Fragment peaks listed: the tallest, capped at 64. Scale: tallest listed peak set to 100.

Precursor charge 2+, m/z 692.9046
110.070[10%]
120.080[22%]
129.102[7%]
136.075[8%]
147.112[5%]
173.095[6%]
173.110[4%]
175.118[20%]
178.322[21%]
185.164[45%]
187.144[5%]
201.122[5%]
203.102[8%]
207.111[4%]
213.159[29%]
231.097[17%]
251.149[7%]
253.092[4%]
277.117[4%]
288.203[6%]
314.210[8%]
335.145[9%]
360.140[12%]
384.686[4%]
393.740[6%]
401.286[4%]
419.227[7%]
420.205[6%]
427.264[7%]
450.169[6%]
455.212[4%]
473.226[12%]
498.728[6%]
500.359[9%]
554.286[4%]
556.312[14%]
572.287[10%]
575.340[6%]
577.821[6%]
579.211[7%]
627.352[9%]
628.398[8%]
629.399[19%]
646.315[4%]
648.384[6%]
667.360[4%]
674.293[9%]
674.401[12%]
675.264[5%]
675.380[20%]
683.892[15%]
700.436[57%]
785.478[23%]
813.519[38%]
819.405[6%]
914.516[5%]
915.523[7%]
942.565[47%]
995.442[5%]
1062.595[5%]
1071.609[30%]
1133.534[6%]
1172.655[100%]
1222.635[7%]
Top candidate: LVTEELAEVIIR 0.99
Calculated mass: 1383.7973 Da
Error: -1.9 ppm
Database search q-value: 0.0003
Observed mass: 1383.795 Da
Residues whose order the peaks leave open: L1-V2
Fragment ions: y1 (175.12) | a2 (185.16) | internal-VT (201.12) | internal-TE-CO (203.10) | b2 (213.16) | internal-TE (231.10) | y2 (288.20) | b3 (314.21) | internal-TEE (360.14) | y3 (401.29) | internal-TEEL (473.23) | y4 (500.36) | b5-H2O (554.29) | b5 (572.29) | y10-H2O^2 (577.82) | y11-H2O^2 (627.35) | y5 (629.40) | b6-H2O (667.36) | precursor-H2O^2 (683.89) | y6 (700.44) | y7 (813.52) | y8 (942.57) | y9 (1071.61) | y10 (1172.66)

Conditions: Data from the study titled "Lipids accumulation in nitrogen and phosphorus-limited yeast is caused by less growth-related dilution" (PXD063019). Species in the dataset: Yarrowia lipolytica and Rhodotorula toruloides. Sample conditions: strain: IFO0880; material: cells; method: label-free data-dependent acquisition, Orbitrap Fusion Lumos. Digestion of the proteins employed trypsin. Ion dissociation was performed by HCD.